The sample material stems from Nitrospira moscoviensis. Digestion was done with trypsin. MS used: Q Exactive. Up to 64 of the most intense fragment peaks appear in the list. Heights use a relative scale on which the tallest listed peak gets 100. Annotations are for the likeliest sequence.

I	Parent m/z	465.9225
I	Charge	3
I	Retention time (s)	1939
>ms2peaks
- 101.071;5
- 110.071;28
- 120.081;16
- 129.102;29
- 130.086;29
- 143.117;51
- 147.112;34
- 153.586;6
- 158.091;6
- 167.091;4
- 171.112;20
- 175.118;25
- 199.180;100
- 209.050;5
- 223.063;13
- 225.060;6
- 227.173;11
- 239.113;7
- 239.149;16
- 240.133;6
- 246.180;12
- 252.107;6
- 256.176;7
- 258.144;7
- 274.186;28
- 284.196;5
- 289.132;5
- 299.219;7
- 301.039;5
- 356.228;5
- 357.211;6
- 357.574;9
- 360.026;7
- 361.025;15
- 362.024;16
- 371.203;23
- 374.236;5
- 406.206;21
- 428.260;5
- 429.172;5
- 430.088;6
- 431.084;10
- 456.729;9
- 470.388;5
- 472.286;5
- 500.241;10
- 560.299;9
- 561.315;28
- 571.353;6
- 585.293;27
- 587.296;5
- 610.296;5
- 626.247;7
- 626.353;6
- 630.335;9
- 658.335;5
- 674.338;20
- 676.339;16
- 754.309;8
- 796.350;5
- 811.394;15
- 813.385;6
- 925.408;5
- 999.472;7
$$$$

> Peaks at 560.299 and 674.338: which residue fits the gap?
A gap of 114.039 fits asparagine (N), residue mass 114.043.

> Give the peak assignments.
147.112 = y1+ +K; 246.180 = y2+ +V; 374.236 = y3+ +Q; 560.299 = y5+ +AD; 674.338 = y6+ +N; 811.394 = y7+ +H; 406.206 = y7++; 456.729 = y8++ +T; 999.472 = y9+ +S; 500.241 = y9++; 585.293 = y11++ +GL; 227.173 = b2+ +LI; 284.196 = b3+ +G; 129.102 = y1-H2O+; 130.086 = y1-NH3+; 356.228 = y3-H2O+; 357.211 = y3-NH3+; 199.180 = a2+; 143.117 = internal IG-CO; 171.112 = internal IG; 239.113 = internal TH; 240.133 = internal GLS-H2O; 252.107 = internal HN; 258.144 = internal GLS; 429.172 = internal NADQ; 101.071 = Imm-Q; 110.071 = Imm-H

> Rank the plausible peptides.
LIGLSTHNADQVK [secure]

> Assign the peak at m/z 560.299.
At m/z 560.299 the ion is y5+, which denotes the last 5 residues (ADQVK), charge 1+.